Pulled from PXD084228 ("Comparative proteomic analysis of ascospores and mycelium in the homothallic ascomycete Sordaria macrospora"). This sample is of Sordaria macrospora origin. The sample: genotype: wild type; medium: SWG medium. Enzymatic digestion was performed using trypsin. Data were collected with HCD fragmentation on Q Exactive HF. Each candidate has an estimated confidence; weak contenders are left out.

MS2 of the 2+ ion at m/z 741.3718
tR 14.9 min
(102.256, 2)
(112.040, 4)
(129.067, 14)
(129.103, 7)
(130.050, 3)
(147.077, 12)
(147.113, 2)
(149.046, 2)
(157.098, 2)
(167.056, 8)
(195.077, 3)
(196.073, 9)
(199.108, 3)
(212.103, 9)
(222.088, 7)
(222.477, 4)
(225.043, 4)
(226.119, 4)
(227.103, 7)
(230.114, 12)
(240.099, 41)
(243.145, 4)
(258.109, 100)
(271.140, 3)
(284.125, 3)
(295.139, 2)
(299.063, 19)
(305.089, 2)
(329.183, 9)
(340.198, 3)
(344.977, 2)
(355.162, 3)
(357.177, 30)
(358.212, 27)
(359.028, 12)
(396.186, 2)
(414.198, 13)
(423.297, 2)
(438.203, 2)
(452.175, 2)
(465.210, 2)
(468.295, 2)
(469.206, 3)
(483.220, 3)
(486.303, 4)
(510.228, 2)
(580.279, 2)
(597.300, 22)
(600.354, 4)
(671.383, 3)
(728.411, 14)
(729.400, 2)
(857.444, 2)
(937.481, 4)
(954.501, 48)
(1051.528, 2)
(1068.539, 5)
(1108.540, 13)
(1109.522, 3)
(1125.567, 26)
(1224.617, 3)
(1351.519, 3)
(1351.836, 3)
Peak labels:
| m/z | ion |
|---|---|
| 147.113 | y1 |
| 358.212 | y3 |
| 486.303 | y4 |
| 600.354 | y5 |
| 671.383 | y6 |
| 728.411 | y7 |
| 857.444 | y8 |
| 954.501 | y9 |
| 1068.539 | y10 |
| 1125.567 | y11 |
| 1224.617 | y12 |
| 130.050 | b1 |
| 258.109 | b2 |
| 357.177 | b3 |
| 414.198 | b4 |
| 129.103 | y1-H2O |
| 243.145 | y2-H2O |
| 340.198 | y3-H2O |
| 468.295 | y4-H2O |
| 937.481 | y9-NH3 |
| 1051.528 | y10-NH3 |
| 1108.540 | y11-NH3 |
| 240.099 | b2-H2O |
| 396.186 | b4-H2O |
| 510.228 | b5-H2O |
| 230.114 | a2 |
| 329.183 | a3 |
| 129.067 | int. GA |
| 157.098 | int. VG |
| 199.108 | int. PE-CO |
| 212.103 | int. NP |
| 227.103 | int. PE |
| 271.140 | int. VGN |
| 284.125 | int. PEG |
| 355.162 | int. PEGA |
| 469.206 | int. PEGAN |
| 597.300 | int. PEGANK |
Possible identities:
* [Formyl]-TQVGNPEGANKPNK (high)
Mods: formylation on the N-terminus | Elemental formula: C61H100N20O23 | Calculated monoisotopic mass: 1480.7270 Da | Precursor error: +1.4 ppm | Organism: Sordaria macrospora | Residues the ladder does not order: P12-N13